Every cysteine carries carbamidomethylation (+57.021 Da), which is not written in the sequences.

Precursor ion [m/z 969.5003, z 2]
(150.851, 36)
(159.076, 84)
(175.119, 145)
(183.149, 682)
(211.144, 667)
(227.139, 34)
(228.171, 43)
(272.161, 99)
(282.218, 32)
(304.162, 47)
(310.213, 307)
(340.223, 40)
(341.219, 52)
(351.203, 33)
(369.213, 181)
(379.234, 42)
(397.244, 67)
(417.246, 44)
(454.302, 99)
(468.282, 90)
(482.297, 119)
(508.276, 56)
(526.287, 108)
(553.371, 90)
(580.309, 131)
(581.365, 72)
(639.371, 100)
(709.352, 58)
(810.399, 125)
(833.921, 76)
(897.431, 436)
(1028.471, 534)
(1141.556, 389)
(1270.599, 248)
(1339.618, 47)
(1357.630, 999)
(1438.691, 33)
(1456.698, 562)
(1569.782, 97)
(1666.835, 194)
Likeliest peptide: TGLPIVSELMSTEYLER
Estimated probability: 99%
Modified residues: none; Monoisotopic mass: 1936.9816 Da; Cleavages seen: 15 of 16; Protein match: 3-deoxy-7-phosphoheptulonate synthase (aroF, A0A857DH93); Position in protein: 157-173; Organism: Dehalobacter restrictus; Neutral mass: 1936.986 Da; Residues whose order the peaks leave open: T1-G2
Peaks accounted for:
m/z 159.08: b2
m/z 175.12: y1
m/z 183.15: int LP-CO
m/z 211.14: int LP
m/z 272.16: b3
m/z 304.16: y2
m/z 310.21: int PIV
m/z 341.22: a4
m/z 351.20: b4-H2O
m/z 369.21: b4
m/z 397.24: int PIVS
m/z 417.25: y3
m/z 454.30: a5
m/z 482.30: b5
m/z 526.29: int PIVSE
m/z 553.37: a6
m/z 580.31: y4
m/z 581.37: b6
m/z 639.37: int PIVSEL
m/z 709.35: y5
m/z 810.40: y6
m/z 833.92: y14++
m/z 897.43: y7
m/z 1028.47: y8
m/z 1141.56: y9
m/z 1270.60: y10
m/z 1339.62: y11-H2O
m/z 1357.63: y11
m/z 1438.69: y12-H2O
m/z 1456.70: y12
m/z 1569.78: y13
m/z 1666.84: y14

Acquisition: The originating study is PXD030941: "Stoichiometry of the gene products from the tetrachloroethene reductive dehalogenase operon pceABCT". The origin of the sample is Dehalobacter restrictus. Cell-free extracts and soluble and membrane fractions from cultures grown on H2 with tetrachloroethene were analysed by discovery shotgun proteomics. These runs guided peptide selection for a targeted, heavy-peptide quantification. The proteins were cleaved with trypsin. The mass spectrometer used was Orbitrap Exploris 480, with HCD as the fragmentation method.